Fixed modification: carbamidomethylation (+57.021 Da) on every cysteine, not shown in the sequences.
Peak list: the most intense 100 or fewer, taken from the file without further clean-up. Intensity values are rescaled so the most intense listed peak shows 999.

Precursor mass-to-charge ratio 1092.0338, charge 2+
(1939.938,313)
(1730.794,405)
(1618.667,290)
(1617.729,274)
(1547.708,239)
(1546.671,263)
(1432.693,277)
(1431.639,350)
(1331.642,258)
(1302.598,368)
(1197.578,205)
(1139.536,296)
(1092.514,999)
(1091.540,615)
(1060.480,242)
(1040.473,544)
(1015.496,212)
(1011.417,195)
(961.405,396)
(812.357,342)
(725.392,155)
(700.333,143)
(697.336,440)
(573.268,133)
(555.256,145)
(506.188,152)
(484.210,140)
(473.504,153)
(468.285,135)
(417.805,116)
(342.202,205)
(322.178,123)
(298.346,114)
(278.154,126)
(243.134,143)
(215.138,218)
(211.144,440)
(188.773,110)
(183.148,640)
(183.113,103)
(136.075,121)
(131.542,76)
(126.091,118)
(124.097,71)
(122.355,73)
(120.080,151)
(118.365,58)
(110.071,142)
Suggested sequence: ELPILADEYVDIDFGSGAMK
Assignment confidence: confident, 99%
Error: +1.2 ppm; Cleavages seen: 11 of 19; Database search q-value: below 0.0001; Protein: Valine--tRNA ligase (valS, Q931Q1)
Peaks accounted for: 120.080 = imm F; 136.075 = imm Y; 183.148 = internal LP-28; 211.144 = internal LP; 215.138 = a2; 243.134 = b2; 278.154 = y2; 322.178 = b3-18; 697.336 = y7; 812.357 = y8; 1040.473 = y10; 1139.536 = y11; 1302.598 = y12; 1431.639 = y13; 1546.671 = y14; 1617.729 = y15; 1730.794 = y16

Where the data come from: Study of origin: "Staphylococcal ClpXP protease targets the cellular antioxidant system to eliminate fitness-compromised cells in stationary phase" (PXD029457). Source species: Staphylococcus aureus. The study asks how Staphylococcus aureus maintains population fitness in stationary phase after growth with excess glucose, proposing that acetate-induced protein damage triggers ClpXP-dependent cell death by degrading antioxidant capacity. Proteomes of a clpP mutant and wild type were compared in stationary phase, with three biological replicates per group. The protease here was trypsin. Instrument used: Orbitrap Fusion Lumos.